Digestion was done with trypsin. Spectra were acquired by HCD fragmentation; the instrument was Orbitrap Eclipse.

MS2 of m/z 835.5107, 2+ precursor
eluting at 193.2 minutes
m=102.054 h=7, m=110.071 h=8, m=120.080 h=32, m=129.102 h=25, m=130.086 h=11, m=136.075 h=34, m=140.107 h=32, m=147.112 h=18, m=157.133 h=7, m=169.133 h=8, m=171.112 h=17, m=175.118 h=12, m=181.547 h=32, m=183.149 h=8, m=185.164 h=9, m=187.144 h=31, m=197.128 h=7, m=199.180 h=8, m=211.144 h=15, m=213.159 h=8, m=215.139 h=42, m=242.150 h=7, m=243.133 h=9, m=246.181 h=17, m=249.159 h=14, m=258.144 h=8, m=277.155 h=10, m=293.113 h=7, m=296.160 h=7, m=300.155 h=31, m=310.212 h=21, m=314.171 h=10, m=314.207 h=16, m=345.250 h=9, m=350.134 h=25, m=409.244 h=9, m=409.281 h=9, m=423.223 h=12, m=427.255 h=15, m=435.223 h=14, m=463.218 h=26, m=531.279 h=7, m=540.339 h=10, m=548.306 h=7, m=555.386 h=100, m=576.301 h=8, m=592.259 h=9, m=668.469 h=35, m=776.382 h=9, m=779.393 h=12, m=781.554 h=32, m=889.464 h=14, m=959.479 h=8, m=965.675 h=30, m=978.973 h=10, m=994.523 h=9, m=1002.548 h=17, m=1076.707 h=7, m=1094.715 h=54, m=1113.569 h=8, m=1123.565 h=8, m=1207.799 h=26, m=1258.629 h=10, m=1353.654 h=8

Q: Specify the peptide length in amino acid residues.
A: Number of residues: 14.

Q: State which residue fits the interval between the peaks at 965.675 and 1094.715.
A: The gap comes to 129.040. The residue that fits is glutamate (E), residue mass 129.043.

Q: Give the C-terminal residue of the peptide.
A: K (lysine).

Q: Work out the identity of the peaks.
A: 102.054 = immonium E, 129.102 = y1-H2O+, 130.086 = y1-NH3+, 136.075 = immonium Y, 147.112 = y1+, 171.112 = b2+, 183.149 = IP-CO internal, 185.164 = LV-CO internal, 211.144 = IP internal, 213.159 = LV internal, 215.139 = LE-CO internal, 243.133 = LE internal, 246.181 = y2+, 249.159 = YL-CO internal, 277.155 = YL internal, 293.113 = EY internal, 296.160 = EK(+56.03)-H2O internal, 300.155 = b3+, 310.212 = PLV internal, 314.171 = EK(+56.03) internal, 345.250 = y3+, 350.134 = GEY internal, 409.244 = LEK(+56.03)-H2O internal, 409.281 = PLVV internal, 427.255 = LEK(+56.03) internal, 435.223 = a4+, 463.218 = b4+, 540.339 = LEK(+56.03)I internal, 548.306 = a5+, 555.386 = y5+, 576.301 = b5+, 668.469 = y6+, 781.554 = y7+, 889.464 = b7+, 965.675 = y8+, 1002.548 = b8+, 1076.707 = y9-H2O+, 1094.715 = y9+, 1207.799 = y10+

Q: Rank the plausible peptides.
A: IGEYLEK(+56.03)IIPLVVK (highly likely)

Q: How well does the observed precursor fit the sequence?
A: The m/z calculates to 835.5106, so the error is +0.2 ppm.